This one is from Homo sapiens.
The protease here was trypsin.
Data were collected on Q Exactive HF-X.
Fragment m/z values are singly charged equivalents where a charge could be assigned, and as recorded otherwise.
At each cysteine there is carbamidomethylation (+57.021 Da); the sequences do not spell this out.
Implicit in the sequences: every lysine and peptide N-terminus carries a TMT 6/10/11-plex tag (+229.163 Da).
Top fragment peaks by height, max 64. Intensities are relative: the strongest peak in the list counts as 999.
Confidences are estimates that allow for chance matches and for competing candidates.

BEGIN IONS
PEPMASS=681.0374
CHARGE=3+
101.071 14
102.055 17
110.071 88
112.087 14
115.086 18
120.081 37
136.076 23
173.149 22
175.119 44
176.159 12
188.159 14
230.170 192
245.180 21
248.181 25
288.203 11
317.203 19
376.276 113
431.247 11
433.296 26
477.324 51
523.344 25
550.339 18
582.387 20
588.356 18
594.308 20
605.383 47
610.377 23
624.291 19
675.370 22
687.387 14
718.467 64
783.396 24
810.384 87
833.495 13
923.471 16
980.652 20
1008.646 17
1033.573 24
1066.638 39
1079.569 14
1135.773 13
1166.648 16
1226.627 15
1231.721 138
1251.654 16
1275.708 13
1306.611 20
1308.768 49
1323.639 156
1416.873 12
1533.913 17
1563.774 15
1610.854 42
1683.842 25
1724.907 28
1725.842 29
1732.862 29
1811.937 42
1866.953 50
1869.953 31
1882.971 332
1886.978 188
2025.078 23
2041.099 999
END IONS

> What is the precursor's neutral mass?
2040.090 Da. Working: subtract the proton mass 1.00728 from the m/z, then multiply by 3.

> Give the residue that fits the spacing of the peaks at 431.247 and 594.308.
The two peaks differ by 163.061; this matches tyrosine (Y), residue mass 163.063.

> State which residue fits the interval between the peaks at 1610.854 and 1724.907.
For a gap of 114.053, the match is asparagine (N), with residue mass 114.043.

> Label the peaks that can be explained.
mz,ion
376.276,y1+
477.324,y2+
605.383,y3+
718.467,y4+
833.495,y5+
1231.721,y8+
1610.854,y11+
1724.907,y12+
317.203,b1+
431.247,b2+
594.308,b3+
810.384,b5+
923.471,b6+
1079.569,b7+
1323.639,b9+
588.356,y3-NH3+
1306.611,b9-NH3+
2041.099,prec+
101.071,imm. Q
102.055,imm. E
112.087,imm. R-NH3
136.076,imm. Y
230.170,intact tag

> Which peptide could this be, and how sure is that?
SNYSELREDIQTK
Confidence: near certain

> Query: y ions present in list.
y1, y2, y3, y4, y5, y8, y11 and y12.

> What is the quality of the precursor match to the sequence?
The computed m/z is 681.0371; the error is therefore +0.5 ppm.